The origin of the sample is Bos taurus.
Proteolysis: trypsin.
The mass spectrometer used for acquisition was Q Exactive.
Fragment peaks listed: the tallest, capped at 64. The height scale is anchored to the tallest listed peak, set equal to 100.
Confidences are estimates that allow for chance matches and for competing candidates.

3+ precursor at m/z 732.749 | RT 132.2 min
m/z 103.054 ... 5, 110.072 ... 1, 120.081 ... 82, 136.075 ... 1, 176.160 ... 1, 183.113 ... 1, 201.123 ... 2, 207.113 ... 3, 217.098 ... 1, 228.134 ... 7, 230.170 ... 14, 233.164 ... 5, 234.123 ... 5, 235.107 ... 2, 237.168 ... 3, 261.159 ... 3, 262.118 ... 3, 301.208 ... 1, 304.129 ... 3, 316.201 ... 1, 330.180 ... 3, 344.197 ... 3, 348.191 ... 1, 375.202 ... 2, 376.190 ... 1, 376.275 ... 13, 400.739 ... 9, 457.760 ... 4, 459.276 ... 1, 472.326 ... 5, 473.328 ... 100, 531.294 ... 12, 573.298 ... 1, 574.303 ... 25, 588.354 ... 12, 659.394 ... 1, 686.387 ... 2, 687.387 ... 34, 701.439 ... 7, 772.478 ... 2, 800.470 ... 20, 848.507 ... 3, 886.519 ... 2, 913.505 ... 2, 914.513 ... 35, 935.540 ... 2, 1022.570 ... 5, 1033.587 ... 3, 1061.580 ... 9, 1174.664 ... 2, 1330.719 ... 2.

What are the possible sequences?
#1 (tmt)-AGTDLLNFLSSFIDPK(tmt) | 0.99

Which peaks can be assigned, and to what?
120.081 = imm. F, 183.113 = internal LS-H2O, 201.123 = internal LS, 207.113 = internal SF-CO, 217.098 = internal SF-H2O, 228.134 = internal LN, 230.170 = cleaved tag, 233.164 = internal FL-CO, 234.123 = internal NF-CO, 235.107 = internal SF, 237.168 = y2²⁺, 261.159 = internal FL, 262.118 = internal NF, 301.208 = b1, 330.180 = internal FLS-H2O, 348.191 = internal FLS, 375.202 = internal LNF, 376.275 = y1, 459.276 = b3, 473.328 = y2, 574.303 = b4, 588.354 = y3, 659.394 = a5, 687.387 = b5, 701.439 = y4, 772.478 = a6, 800.470 = b6, 848.507 = y5, 886.519 = a7, 914.513 = b7, 935.540 = y6, 1022.570 = y7, 1033.587 = a8, 1061.580 = b8, 1174.664 = b9, 1330.719 = b11-H2O

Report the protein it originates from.
Apolipoprotein A-II (APOA2, P81644), residues 79 to 94.

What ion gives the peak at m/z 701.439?
Peak m/z 701.439 -> y4: the last 4 residues (IDPK), charge 1+.